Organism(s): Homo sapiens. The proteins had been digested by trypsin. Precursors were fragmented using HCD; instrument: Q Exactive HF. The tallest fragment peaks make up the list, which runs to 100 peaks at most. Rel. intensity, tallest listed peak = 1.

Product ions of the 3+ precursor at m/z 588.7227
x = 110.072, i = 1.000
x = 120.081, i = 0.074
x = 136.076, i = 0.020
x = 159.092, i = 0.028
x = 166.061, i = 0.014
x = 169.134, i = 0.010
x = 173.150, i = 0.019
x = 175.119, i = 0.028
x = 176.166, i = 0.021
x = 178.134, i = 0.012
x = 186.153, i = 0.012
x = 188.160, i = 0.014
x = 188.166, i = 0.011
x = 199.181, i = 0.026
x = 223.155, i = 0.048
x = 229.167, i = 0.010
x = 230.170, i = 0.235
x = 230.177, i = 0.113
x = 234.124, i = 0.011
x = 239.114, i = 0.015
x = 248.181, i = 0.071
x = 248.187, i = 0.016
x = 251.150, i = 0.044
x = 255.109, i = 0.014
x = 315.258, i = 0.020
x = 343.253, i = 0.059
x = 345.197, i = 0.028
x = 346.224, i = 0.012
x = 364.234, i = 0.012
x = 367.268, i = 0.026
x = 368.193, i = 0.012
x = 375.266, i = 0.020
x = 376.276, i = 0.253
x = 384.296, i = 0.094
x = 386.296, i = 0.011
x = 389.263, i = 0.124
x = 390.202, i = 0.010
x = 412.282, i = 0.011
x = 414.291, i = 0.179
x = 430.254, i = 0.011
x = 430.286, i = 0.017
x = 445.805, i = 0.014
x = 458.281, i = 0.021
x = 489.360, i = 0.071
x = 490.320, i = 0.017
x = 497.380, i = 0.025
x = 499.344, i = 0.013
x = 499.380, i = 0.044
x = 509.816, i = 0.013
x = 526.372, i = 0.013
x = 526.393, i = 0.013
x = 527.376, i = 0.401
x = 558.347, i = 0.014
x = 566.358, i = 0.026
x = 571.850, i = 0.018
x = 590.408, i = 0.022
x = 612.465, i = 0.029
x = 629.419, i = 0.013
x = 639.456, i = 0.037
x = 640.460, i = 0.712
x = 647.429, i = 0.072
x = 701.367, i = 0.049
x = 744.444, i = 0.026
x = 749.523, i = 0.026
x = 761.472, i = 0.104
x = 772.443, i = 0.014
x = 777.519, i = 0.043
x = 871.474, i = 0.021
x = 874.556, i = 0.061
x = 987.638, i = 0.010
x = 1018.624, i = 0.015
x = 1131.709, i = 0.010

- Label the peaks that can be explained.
  376.28 y1 +K[TMT6plex], 489.36 y2 +I, 590.41 y3 +T, 647.43 y4 +G, 761.47 y5 +N, 874.56 y6 +I, 987.64 y7 +L, 343.25 b1 +[TMT6plex]-L, 414.29 b2 +A, 527.38 b3 +I, 640.46 b4 +L, 777.52 b5 +H, 389.26 b5 2+, 445.81 b6 2+ +L, 629.42 y4-H2O, 744.44 y5-NH3, 315.26 a1, 386.30 a2, 499.38 a3, 612.47 a4, 749.52 a5, 223.16 int. LH-CO, 251.15 int. LH, 364.23 int. ILH, 110.07 immonium H, 230.17 cleaved tag

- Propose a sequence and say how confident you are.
  [TMT6plex]-LAILHLINGTIK[TMT6plex] [confident]

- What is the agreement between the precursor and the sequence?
  The calculated value is m/z 588.7219, and the resulting error is +1.4 ppm.

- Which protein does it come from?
  Protein virilizer homolog (VIRMA, Q69YN4), residues 1240 to 1251.